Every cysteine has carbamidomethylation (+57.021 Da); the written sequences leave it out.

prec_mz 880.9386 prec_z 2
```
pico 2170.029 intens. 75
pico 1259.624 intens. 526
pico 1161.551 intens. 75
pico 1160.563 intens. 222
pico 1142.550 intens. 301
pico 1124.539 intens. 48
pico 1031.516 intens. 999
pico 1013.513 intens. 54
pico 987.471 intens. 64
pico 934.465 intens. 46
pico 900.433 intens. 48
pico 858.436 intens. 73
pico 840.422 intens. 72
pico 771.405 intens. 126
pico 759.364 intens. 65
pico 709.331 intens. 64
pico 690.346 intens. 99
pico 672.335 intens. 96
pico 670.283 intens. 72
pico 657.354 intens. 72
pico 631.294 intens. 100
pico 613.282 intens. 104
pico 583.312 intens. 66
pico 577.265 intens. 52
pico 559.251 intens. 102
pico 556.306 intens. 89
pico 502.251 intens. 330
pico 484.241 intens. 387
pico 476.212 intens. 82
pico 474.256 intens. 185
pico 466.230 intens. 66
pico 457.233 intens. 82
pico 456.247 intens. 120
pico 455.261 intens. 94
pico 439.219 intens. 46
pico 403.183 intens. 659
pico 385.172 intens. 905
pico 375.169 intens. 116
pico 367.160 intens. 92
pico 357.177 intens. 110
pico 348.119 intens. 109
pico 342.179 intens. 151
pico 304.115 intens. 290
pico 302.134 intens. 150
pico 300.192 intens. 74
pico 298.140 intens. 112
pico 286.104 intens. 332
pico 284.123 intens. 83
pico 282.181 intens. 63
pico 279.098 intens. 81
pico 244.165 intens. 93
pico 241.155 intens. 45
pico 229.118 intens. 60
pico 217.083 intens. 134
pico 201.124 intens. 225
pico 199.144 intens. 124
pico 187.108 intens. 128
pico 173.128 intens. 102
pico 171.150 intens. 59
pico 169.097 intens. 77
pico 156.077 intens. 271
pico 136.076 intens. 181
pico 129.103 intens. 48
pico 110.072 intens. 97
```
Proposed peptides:
1) VSDTVVEPYNTTLSVH (almost certain, 99%)
PTMs: none
Calculated monoisotopic mass: 1759.8628 Da
Precursor mass error: -0.1 ppm
Explained intensity: 80%
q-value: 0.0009
Protein: Tubulin beta chain (TB927.1.2330, Q4GYY6)
Protein positions: 175-190
Organism: Trypanosoma brucei
Observed mass: 1759.863 Da
Order not shown by the fragments: V1-S2, S14-V15
Peak labels: 156.077 = y1, 342.179 = y3, 455.261 = y4, 556.306 = y5, 657.354 = y6, 771.405 = y7, 934.465 = y8, 1031.516 = y9, 1160.563 = y10, 1259.624 = y11, 187.108 = b2, 302.134 = b3, 403.183 = b4, 502.251 = b5, 1013.513 = y9-H2O, 1142.550 = y10-H2O, 169.097 = b2-H2O, 284.123 = b3-H2O, 385.172 = b4-H2O, 484.241 = b5-H2O, 583.312 = b6-H2O, 474.256 = a5, 171.150 = internal-VV-CO, 173.128 = internal-TV-CO, 199.144 = internal-VV, 201.124 = internal-TV, 217.083 = internal-DT, 229.118 = internal-VE, 282.181 = internal-TVV-H2O, 286.104 = internal-SDT-H2O, 300.192 = internal-TVV, 304.115 = internal-SDT, 375.169 = internal-PYN, 476.212 = internal-PYNT, 577.265 = internal-PYNTT, 690.346 = internal-PYNTTL, 110.072 = imm(H), 136.076 = imm(Y)

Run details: Taxonomy: Trypanosoma brucei. Experimental condition: material: cells; time: bloodstream form. The enzyme used for digestion was trypsin. Acquired on Q Exactive. Charge deconvolution was applied to those fragments whose charge was readable.